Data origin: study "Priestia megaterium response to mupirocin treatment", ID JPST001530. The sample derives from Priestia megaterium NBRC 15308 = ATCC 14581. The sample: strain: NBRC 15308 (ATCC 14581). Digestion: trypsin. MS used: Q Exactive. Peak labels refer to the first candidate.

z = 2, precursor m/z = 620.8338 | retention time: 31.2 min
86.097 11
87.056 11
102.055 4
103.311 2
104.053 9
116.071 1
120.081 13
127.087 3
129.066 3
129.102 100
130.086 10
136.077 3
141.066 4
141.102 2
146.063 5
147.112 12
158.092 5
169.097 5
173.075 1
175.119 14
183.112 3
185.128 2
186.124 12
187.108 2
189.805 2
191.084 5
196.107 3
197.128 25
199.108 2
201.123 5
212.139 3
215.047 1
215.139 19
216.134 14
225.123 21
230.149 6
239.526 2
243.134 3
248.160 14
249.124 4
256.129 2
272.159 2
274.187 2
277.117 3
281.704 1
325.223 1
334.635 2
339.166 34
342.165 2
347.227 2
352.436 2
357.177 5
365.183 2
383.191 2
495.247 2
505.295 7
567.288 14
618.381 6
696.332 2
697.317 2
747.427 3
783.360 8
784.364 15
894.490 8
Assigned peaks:
m/z 147.112: y1 +K
m/z 248.160: y2 +T
m/z 347.227: y3 +V
m/z 505.295: y5 +GT
m/z 618.381: y6 +I
m/z 747.427: y7 +E
m/z 894.490: y8 +F
m/z 129.102: y1-H2O
m/z 130.086: y1-NH3
m/z 230.149: y2-H2O
m/z 191.084: a2
m/z 272.159: IGT internal
m/z 86.097: L/I immonium
m/z 102.055: E immonium
m/z 104.053: M immonium
m/z 120.081: F immonium
Possible sequences:
- MSKFEIGTVTK, very high, 99%
Calculated mass: 1239.6533 Da; Cleavages seen: 7 of 10; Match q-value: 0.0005; Species: Priestia megaterium; Order taken from the database: M1-K3, G7-T8
Probably mixed in: ELNVSEGTAYR/2 at m/z 619.80, with y1 175.119, b2 243.134, b3 357.177, y5 567.288, y6 696.332, y7 783.360